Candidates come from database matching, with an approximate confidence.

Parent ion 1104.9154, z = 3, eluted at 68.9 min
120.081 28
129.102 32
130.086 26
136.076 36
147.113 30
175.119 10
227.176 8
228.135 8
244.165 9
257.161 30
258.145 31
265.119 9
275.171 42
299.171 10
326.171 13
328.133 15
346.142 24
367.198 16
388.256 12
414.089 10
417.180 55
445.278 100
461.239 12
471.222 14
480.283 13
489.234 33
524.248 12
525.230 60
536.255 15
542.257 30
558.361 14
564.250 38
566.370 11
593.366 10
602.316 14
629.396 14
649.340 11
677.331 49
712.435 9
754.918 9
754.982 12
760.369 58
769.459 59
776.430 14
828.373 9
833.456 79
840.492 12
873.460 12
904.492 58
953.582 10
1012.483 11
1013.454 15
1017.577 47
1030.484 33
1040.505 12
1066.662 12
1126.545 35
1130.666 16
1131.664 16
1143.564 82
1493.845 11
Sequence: QDLNAPDLYIPTM[Oxidation]AFITYVLLAGM[Oxidation]ALGIQK
Confidence: 99%
Modifications: oxidation on M13 and oxidation on M24
Elemental formula: C152H242N34O44S2
Monoisotopic mass: 3311.7186 Da
Share of listed intensity explained: 85%
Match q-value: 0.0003
Protein: Protein YIF1A (YIF1A, O95070)
Protein positions: 132-161
Taxon: Homo sapiens
Order not shown by the fragments: Q1-N4, P6-Y9, P11-I16, T17-V19
Fragment annotation: y4 = 445.278, b10 = 1143.564, y8 = 833.456, b5-NH3 = 525.230, y8-CH4SO = 769.459, y9 = 904.492, int. PTM[Oxidation]A = 417.180, int. PTM[Oxidation]AFI = 677.331, y10 = 1017.577, y2 = 275.171, int. PTM[Oxidation]AF = 564.250, imm(Y) = 136.076, b10-NH3 = 1126.545, int. PDLY = 489.234, b9 = 1030.484, y1-H2O = 129.102, y2-NH3 = 258.145, y2-H2O = 257.161, b5 = 542.257, y1 = 147.113, imm(F) = 120.081, y1-NH3 = 130.086, int. PTM[Oxidation] = 346.142, y11 = 1130.666, y11 isotope = 1131.664, b9-NH3 = 1013.454, int. PTM[Oxidation]-H2O = 328.133, int. PDLYI = 602.316, y5 = 558.361, b4 = 471.222, y6 = 629.396, y7 = 776.430, int. PDL = 326.171, y3 = 388.256, y9-CH4SO = 840.492, b5-H2O = 524.248, y11-CH4SO = 1066.662, b9-H2O = 1012.483, y14 = 1493.845, y10-CH4SO = 953.582, int. LNA = 299.171, int. TY = 265.119, y7-CH4SO = 712.435, int. LN = 228.135, int. LL = 227.176

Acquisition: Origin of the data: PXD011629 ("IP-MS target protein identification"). Recorded for this sample: material: SDS-PAGE gel band of immunoprecipitate; treatment: immunoprecipitation with monoclonal antibody; extract: antibody pull-down, in-gel digest. The protein sample was treated with trypsin for digestion. Fragmentation | HCD.